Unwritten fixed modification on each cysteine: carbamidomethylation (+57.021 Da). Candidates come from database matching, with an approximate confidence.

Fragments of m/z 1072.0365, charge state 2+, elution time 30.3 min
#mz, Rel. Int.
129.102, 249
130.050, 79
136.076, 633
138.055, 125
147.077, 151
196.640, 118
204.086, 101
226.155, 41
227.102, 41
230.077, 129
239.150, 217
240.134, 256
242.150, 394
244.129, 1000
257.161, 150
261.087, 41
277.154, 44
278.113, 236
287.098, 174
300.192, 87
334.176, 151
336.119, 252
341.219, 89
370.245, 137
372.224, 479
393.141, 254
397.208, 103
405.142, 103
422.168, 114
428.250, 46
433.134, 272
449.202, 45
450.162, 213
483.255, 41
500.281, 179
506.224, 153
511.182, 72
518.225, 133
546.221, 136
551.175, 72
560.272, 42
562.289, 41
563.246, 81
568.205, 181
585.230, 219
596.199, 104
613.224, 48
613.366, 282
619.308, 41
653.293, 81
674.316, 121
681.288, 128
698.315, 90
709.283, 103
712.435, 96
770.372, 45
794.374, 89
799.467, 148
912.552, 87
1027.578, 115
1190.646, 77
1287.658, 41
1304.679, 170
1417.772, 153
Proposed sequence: YNDGYLLNYDLSVLQKPQ (confidence 0.99)
PTMs: none; Molecular formula: C98H147N23O31; Theoretical neutral mass: 2142.0633 Da; Error: -2.3 ppm; Bonds covered: 16 of 17; Protein: Olfactomedin-4 (OLFM4, Q6UX06); Protein positions: 493-510; Species: Homo sapiens; Order taken from the database: Y1-N2
Labelled peaks:
y1-17 130.050
imm Y 136.076
y1 147.077
KP internal 226.155
y2-17 227.102
ND internal 230.077
LQ internal 242.150
y2 244.129
QK internal 257.161
b2-17 261.087
YL internal 277.154
b2 278.113
NDG internal 287.098
LSV internal 300.192
GYL internal 334.176
DGY internal 336.119
LLN internal 341.219
LQK internal 370.245
y3 372.224
b3 393.141
a4 422.168
SVLQ internal 428.250
b4-17 433.134
DGYL internal 449.202
b4 450.162
y4-17 483.255
y4 500.281
LNYD internal 506.224
a5 585.230
b5-17 596.199
b5 613.224
y5 613.366
b6-17 709.283
y6 712.435
y7 799.467
y8 912.552
y9 1027.578
y10 1190.646
y11-17 1287.658
y11 1304.679
y12 1417.772

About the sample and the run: The sample is from Homo sapiens. Sample conditions: material: sputum. Digestion of the proteins employed trypsin. Measured on Q Exactive HF.